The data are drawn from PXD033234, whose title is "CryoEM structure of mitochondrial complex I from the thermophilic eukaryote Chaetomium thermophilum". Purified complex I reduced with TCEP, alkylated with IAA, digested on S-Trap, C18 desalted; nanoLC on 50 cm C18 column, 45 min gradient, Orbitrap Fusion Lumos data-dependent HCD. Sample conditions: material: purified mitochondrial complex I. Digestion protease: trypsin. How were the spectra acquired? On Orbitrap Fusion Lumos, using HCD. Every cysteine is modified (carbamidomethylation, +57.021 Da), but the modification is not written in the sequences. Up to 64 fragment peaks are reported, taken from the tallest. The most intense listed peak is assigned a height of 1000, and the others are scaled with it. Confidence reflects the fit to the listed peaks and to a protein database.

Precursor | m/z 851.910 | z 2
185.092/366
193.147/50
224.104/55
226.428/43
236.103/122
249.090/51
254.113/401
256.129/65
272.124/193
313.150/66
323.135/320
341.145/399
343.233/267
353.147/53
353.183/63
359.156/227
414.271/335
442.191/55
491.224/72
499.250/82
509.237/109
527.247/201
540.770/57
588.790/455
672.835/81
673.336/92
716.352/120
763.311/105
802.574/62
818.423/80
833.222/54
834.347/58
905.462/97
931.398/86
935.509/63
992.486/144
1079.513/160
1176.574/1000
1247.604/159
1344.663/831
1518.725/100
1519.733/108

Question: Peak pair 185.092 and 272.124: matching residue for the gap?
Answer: The observed gap, 87.032, agrees with the residue mass of serine (S), 87.032.

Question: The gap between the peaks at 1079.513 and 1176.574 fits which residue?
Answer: gap=97.061; residue=proline (P); residue mass=97.053

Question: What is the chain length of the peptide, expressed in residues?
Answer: The peptide has 18 residues.

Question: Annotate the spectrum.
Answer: 1176.574 y12 | 1344.663 y14 | 588.790 y12(2+) | 254.113 b3-H2O | 341.145 b4-H2O | 185.092 b2 | 414.271 y4 | 343.233 y3 | 359.156 b4 | 527.247 b6 | 272.124 b3 | 1079.513 y11 | 1247.604 y13 | 992.486 y10 | 716.352 y15(2+) | 509.237 b6-H2O | 1519.733 y16 M+1 | 1518.725 y16 | 905.462 y9 | 673.336 y14(2+) M+1 | 499.250 a6 | 672.835 y14(2+) | 818.423 y8 | 256.129 internal SPA | 353.183 internal SPAP

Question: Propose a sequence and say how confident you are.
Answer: SPSSPAPSSSTSTDAPVK
ID confidence: 99%

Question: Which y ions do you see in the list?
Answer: y3, y4, y8, y9, y10, y11, y12, y13, y14, y15 and y16.

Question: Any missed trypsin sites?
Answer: No missed sites.